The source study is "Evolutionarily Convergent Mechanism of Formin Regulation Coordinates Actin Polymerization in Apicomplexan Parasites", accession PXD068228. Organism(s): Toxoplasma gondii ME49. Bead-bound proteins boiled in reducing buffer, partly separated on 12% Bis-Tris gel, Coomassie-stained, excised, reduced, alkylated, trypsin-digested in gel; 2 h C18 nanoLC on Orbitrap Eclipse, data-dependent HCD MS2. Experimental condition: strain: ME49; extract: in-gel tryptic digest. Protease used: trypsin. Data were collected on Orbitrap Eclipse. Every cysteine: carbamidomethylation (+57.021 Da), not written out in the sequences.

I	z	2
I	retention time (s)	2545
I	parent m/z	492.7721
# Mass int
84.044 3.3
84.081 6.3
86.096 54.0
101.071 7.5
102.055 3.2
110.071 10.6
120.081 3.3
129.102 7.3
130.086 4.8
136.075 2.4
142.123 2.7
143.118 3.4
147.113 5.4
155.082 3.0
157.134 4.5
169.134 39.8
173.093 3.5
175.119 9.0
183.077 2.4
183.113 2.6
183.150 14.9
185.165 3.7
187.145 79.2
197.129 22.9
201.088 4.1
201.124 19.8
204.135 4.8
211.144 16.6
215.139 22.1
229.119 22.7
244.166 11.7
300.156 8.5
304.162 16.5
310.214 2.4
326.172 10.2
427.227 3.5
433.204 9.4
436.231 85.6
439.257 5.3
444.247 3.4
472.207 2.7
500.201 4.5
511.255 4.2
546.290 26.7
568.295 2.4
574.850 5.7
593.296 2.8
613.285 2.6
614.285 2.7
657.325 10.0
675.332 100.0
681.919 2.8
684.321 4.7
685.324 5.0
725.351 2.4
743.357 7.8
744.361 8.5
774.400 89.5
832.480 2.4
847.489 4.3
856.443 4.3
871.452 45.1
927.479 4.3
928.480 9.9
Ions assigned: 84.044: immonium E-H2O | 86.096: immonium L/I | 102.055: immonium E | 169.134: internal PV-CO | 175.119: y(1) | 183.150: a(2) | 197.129: internal PV | 201.124: internal VE-CO | 211.144: b(2) | 229.119: internal VE | 304.162: y(2) | 310.214: b(3) | 326.172: internal PVE | 427.227: y(7)-H2O^2 | 433.204: y(3) | 436.231: y(7)^2 | 439.257: b(4) | 546.290: y(4) | 568.295: internal PVEIE | 657.325: y(5)-H2O | 675.332: y(5) | 774.400: y(6) | 871.452: y(7)
Rank 1: LPVEIEER
Estimated probability: 99%
Other contenders: nothing close
Modifications: none | Molecular formula: C43H73N11O15 | Precursor mass error: +0.9 ppm | Share of listed intensity explained: 68% | Protein match: Sortilin, putative (TGME49_290160, S8F3E1) | Species: Toxoplasma gondii | Stretches of unproven order: none